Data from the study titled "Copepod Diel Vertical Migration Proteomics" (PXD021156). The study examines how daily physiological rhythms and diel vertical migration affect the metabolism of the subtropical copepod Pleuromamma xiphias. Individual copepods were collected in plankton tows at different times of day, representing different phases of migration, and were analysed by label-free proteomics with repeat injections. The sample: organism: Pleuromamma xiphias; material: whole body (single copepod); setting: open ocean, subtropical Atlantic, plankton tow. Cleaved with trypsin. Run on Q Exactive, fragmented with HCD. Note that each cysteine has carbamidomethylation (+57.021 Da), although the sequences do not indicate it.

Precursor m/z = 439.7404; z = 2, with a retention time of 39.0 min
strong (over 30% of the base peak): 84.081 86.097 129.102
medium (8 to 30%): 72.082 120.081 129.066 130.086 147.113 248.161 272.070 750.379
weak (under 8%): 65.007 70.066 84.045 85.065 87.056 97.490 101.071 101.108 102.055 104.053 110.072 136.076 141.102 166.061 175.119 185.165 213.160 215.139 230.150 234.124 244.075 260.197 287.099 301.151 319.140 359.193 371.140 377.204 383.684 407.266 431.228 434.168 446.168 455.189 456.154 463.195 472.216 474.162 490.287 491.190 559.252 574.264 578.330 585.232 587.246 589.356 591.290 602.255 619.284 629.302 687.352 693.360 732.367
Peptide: KGDGNFLK
Probability correct: 0.99
Formula: C39H63N11O12
Calculated mass: 877.4658 Da
Mass error: +0.5 ppm
Matched intensity: 71%
Bonds covered: 6 of 7
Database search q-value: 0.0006
Order not fixed by the main ion series: G4-N5
Assigned peaks:
* 84.081 = imm K-NH3
* 86.097 = imm L/I
* 129.102 = y1-H2O
* 147.113 = y1
* 130.086 = y1-NH3
* 120.081 = imm F
* 750.379 = y7
* 455.189 = b5-NH3
* 619.284 = b6
* 260.197 = y2
* 578.330 = y5
* 472.216 = b5
* 602.255 = b6-NH3
* 431.228 = precursor-NH3++
* 101.108 = a1
* 591.290 = a6
* 407.266 = y3
* 287.099 = internal DGN
* 319.140 = internal GNF
* 301.151 = b3
* 732.367 = b7
* 434.168 = internal DGNF
* 87.056 = imm N
* 693.360 = y6